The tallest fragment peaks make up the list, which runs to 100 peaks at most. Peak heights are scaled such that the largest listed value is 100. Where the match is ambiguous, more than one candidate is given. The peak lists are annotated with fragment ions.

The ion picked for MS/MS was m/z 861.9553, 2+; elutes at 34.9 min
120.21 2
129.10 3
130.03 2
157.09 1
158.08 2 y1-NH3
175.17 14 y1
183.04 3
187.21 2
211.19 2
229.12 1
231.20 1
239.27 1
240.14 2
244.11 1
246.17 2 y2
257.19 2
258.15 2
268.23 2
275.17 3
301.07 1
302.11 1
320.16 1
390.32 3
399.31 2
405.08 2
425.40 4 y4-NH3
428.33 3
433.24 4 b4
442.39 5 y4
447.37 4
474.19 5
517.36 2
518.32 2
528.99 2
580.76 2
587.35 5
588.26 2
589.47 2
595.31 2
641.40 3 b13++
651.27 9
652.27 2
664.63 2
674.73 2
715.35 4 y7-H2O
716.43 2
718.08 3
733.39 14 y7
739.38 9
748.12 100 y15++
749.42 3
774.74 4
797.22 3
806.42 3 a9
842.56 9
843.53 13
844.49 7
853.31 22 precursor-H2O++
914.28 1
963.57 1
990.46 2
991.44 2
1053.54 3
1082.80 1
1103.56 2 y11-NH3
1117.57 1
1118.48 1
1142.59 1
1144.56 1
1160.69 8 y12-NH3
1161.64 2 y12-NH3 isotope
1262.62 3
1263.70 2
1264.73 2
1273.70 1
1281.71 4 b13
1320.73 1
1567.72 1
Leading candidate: LDFGIGSGSRPGHPVAR, probability 99%
Molecular formula: C75H119N25O22 | Mass error: -0.1 ppm | Matched intensity: 54% | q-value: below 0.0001 | Observed mass: 1721.896 Da | Order not fixed by the main ion series: L1-D2, F3-G4, I5-R10, P11-H13, P14-V15

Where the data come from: Sampled organism(s): Mycolicibacterium smegmatis. Cells grown in 7H9 to OD600 0.8, lysed by lysozyme, bead-beating and sonication; proteins run briefly on SDS-PAGE, in-gel trypsin digestion; nanoLC on Orbitrap Fusion, HCD, label-free. The enzyme used for digestion was trypsin. Note that the instrument was Orbitrap Fusion. MS2 resolution: low (0.5 m/z tolerance).